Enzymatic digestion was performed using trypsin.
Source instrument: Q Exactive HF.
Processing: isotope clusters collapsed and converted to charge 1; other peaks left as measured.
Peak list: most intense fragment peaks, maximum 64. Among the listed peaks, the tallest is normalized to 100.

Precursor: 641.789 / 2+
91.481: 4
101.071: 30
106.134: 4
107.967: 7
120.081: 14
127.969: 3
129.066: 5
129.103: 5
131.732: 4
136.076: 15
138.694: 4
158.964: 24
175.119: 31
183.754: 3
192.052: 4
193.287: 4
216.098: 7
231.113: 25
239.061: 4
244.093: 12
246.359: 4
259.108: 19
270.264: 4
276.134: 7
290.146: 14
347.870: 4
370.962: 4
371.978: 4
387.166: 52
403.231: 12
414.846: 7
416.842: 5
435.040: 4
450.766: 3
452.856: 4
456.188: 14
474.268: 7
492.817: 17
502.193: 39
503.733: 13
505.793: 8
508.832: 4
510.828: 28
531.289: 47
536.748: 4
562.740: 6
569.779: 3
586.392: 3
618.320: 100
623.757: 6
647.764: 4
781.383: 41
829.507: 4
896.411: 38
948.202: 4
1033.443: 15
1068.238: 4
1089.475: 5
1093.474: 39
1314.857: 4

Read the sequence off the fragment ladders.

Neutral precursor mass: 1281.563 Da, from m/z 641.789 at charge 2+.

Reading the y ions from the C-terminus, with water plus a proton (19.018) as the start:
y1 175.119: +156.101 = R
y2 290.146: +115.027 = D
y3 403.231: +113.085 = L/I
y4 474.268: +71.037 = A
y5 531.289: +57.021 = G
y6 618.320: +87.031 = S
y7 781.383: +163.063 = Y
y8 896.411: +115.028 = D
Delta (MH+ - last y): 386.16 = a gap, not read here

Starting from a proton (1.007), the b series reads from the N-terminus:
b2 259.108: +258.101 = perhaps E + E
b3 387.166: +128.058 = Q
b4 502.193: +115.027 = D

Reading, N- to C-terminus: <gap 258.101>QDYSGALDR (unresolved stretches are given as masses). L is written for L/I.

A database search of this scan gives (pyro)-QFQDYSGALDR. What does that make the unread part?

- (pyro)-QF: calculated 258.100, observed 258.101
Total: 1281.563 Da calculated, 1281.563 Da from the precursor.

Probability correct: 0.99
Marked peaks:
m/z 101.071: Q immonium
m/z 120.081: F immonium
m/z 129.066: internal-GA
m/z 136.076: Y immonium
m/z 175.119: y1
m/z 216.098: internal-SGA
m/z 231.113: a2
m/z 244.093: internal-QD
m/z 259.108: b2
m/z 276.134: internal-FQ
m/z 290.146: y2
m/z 387.166: b3
m/z 403.231: y3
m/z 474.268: y4
m/z 502.193: b4
m/z 503.733: y9-H2O 2+
m/z 531.289: y5
m/z 618.320: y6
m/z 781.383: y7
m/z 896.411: y8